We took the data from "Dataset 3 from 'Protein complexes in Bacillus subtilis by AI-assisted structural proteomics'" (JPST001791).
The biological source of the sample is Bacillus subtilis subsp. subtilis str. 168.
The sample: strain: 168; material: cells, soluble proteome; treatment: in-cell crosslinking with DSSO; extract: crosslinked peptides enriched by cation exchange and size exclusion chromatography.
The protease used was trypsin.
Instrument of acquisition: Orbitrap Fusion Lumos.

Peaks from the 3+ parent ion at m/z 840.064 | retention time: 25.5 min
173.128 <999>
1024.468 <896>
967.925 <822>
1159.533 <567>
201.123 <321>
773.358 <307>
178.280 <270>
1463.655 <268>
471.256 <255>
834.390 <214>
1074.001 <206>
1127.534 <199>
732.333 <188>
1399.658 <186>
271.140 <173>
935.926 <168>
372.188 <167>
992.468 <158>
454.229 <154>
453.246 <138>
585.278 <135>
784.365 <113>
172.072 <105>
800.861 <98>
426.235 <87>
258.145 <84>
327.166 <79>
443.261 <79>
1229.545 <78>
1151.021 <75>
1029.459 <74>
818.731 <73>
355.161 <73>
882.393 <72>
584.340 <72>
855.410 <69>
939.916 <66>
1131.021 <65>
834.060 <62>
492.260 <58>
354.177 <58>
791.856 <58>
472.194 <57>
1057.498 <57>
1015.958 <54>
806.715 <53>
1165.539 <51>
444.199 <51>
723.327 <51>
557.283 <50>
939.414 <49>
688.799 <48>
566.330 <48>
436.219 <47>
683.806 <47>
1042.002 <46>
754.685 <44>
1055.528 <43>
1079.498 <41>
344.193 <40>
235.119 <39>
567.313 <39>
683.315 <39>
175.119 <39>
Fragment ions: 175.12 -> y1, 492.26 -> y4, 784.37 -> y6, 1057.50 -> y9, 1229.55 -> y11, 683.81 -> y12 2+, 1463.66 -> y13, 732.33 -> y13 2+, 800.86 -> y14 2+, 882.39 -> y15 2+, 939.41 -> y16 2+, 967.93 -> y17 2+, 1024.47 -> y18 2+, 1074.00 -> y19 2+, 1131.02 -> y20 2+, 1159.53 -> y21 2+, 773.36 -> y21 3+, 201.12 -> b2, 258.15 -> b3, 372.19 -> b4, 471.26 -> b5, 584.34 -> b6, 1055.53 -> b10, 1399.66 -> y13-CH4SO, 723.33 -> y13-H2O 2+, 791.86 -> y14-H2O 2+, 935.93 -> y17-CH4SO 2+, 992.47 -> y18-CH4SO 2+, 1015.96 -> y18-NH3 2+, 1042.00 -> y19-CH4SO 2+, 1127.53 -> y21-CH4SO 2+, 1151.02 -> y21-NH3 2+, 354.18 -> b4-H2O, 355.16 -> b4-NH3, 453.25 -> b5-H2O, 454.23 -> b5-NH3, 566.33 -> b6-H2O, 567.31 -> b6-NH3, 173.13 -> a2, 344.19 -> a4, 443.26 -> a5, 818.73 -> p-CH4SO 3+, 834.06 -> p-H2O 3+, 834.39 -> p-NH3 3+, 172.07 -> internal GN, 235.12 -> internal HP, 271.14 -> internal VGN, 472.19 -> internal GNYH, 939.92 -> y16 2+ 13C
Peptide candidates:
1) TVGNVIGNYHPHGDSSVYEAM[Oxidation]VR | 0.99
Mods: oxidation on M21; Molecular formula: C108H164N32O36S; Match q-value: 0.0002; Source protein: DNA topoisomerase 4 subunit A (parC, Q45066); Residues: 68-90